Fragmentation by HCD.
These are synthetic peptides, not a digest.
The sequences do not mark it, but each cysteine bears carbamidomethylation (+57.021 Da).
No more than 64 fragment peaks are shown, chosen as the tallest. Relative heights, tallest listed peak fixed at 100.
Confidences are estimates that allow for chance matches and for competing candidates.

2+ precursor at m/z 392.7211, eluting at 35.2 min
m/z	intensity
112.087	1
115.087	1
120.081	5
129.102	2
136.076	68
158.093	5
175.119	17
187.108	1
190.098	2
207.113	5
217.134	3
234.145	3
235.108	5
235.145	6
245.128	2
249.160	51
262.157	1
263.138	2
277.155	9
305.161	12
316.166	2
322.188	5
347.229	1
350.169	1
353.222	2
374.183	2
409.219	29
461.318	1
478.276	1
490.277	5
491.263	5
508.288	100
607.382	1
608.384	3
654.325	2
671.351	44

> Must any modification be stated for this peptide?
Modifications to report: none.

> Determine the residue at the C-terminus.
Residue: arginine (R).

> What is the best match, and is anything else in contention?
LYVSFR [99%]

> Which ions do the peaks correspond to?
112.087 immonium R-NH3, 120.081 immonium F, 136.076 immonium Y, 158.093 y1-NH3, 175.119 y1, 187.108 int(VS), 207.113 int(SF-CO), 235.108 int(SF), 235.145 int(YV-CO), 249.160 a2, 263.138 int(YV), 277.155 b2, 305.161 y2-NH3, 322.188 y2, 350.169 int(YVS), 409.219 y3, 490.277 y4-H2O, 491.263 y4-NH3, 508.288 y4, 654.325 y5-NH3, 671.351 y5